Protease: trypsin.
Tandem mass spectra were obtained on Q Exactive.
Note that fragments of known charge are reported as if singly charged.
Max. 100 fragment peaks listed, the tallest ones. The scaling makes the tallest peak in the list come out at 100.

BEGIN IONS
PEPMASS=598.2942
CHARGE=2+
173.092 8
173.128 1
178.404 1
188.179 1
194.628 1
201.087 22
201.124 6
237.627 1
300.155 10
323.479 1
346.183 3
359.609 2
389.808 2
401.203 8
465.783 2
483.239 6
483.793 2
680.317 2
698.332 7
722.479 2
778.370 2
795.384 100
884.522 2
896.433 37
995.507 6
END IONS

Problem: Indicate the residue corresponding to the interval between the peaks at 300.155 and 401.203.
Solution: Observed difference: 101.048. Matching residue: threonine (T). Residue mass: 101.048.

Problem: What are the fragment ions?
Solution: 346.183 y3; 483.239 y4; 698.332 y6; 795.384 y7; 896.433 y8; 995.507 y9; 201.087 b2; 300.155 b3; 401.203 b4; 680.317 y6-H2O; 173.092 a2; 173.128 internal VT-CO; 201.124 internal VT

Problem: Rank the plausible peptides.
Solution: AEVTPSQHGNR (firm, 99%)

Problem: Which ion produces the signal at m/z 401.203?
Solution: That peak, m/z 401.203, is b4: the first 4 residues (AEVT), charge 1+.

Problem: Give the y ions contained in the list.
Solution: y3, y4, y6, y7, y8 and y9.

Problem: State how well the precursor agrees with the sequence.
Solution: The calculated m/z is 598.2944, so the error is -0.3 ppm.